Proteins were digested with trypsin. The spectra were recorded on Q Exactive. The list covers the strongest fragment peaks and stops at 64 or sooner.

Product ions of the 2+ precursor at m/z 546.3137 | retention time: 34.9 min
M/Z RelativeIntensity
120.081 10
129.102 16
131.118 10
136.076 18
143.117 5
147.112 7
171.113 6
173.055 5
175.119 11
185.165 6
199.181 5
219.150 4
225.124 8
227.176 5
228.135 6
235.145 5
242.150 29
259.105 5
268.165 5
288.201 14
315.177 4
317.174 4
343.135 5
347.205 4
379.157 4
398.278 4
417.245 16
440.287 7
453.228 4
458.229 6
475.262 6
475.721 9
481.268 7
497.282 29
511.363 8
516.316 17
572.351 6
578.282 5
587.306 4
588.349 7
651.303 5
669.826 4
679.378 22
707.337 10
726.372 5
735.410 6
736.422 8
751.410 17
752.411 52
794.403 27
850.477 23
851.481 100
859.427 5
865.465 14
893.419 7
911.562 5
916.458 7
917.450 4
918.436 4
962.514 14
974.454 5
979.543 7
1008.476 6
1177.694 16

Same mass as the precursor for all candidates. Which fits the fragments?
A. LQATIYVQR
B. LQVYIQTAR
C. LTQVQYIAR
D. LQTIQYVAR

It's B: LQVYIQTAR. Number of matched b and y ions: 3 for A, 7 for B, 1 for C and 3 for D.

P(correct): 99%
Matched peaks: 136.076: imm Y | 175.119: y1 | 225.124: b2-17 | 242.150: b2 | 347.205: y3 | 475.262: y4 | 588.349: y5 | 751.410: y6 | 850.477: y7